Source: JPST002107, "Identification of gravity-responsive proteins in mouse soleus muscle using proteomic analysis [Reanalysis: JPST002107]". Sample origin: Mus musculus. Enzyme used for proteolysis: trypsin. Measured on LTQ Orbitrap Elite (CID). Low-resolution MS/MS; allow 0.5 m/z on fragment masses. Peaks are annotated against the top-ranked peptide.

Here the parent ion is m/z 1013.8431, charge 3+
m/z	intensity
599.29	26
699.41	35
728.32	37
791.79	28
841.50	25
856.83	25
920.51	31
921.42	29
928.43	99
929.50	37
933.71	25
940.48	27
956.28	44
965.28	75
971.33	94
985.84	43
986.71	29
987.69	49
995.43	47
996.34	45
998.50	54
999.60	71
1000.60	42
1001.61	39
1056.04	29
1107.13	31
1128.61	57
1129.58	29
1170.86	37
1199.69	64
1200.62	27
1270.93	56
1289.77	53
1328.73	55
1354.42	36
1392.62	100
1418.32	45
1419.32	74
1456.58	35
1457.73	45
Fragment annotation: 599.29 is y5, 728.32 is y6 +E, 841.50 is y7 +L, 928.43 is y8 +S, 999.60 is y9 +A, 1128.61 is y10 +E, 1199.69 is y11 +A, 1328.73 is y12 +E, 1457.73 is y13 +E, 985.84 is y18++, 1170.86 is y21++ +KLE, 1270.93 is y23++ +AE, 699.41 is b6, 791.79 is b14++, 920.51 is b16++ +EE, 956.28 is b17++ +A, 1056.04 is b19++ +EA, 1418.32 is b25++, 929.50 is y8 13C, 1000.60 is y9 13C, 1129.58 is y10 13C, 1200.62 is y11 13C
Rank 1: KQLEAEKLELQSALEEAEASLEHEEGK picked at isotope +1 - low / KQLEAEKLELQ(deam)SALEEAEASLEHEEGK - low
Deamidation and a 13C precursor both add about 1 Da.
Protein match: Myosin-7 (Myh7, Q91Z83)
Protein positions: 1531-1557
Species: Mus musculus
Precursor neutral mass: 3038.507 Da (M+1 peak)